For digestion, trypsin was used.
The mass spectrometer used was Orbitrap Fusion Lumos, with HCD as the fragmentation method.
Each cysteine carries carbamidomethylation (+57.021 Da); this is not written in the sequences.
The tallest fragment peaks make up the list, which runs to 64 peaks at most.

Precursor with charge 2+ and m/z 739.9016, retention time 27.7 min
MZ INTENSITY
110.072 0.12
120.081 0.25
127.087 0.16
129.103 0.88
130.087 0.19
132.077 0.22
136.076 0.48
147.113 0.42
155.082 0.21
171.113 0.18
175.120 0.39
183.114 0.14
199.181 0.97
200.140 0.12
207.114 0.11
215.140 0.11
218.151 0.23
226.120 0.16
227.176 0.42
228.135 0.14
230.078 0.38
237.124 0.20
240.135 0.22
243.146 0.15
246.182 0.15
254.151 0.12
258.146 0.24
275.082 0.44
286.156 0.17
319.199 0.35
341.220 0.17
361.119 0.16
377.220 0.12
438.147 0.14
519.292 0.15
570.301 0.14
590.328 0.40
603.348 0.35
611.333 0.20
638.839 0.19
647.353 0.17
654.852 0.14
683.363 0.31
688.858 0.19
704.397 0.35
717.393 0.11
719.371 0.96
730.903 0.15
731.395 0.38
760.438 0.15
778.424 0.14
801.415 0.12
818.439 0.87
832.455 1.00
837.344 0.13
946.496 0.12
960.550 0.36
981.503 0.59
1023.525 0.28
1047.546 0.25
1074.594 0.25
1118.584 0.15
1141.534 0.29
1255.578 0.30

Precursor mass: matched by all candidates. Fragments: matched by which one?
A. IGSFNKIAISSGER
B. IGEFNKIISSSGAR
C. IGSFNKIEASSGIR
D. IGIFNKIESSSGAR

C (IGSFNKIEASSGIR). Matched b and y ion counts: 12 for A, 5 for B, 15 for C and 4 for D.

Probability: 0.99
Peaks accounted for: y1 at 175.120, y5 at 519.292, y6 at 590.328, y7 at 719.371, y8 at 832.455, y9 at 960.550, y10 at 1074.594, y11 2+ at 611.333, y12 2+ at 654.852, y13 2+ at 683.363, b2 at 171.113, b3 at 258.146, b6 at 647.353, b7 at 760.438, b10 at 1047.546, b3-H2O at 240.135, precursor-H2O 2+ at 730.903, precursor-NH3 2+ at 731.395, Imm-F at 120.081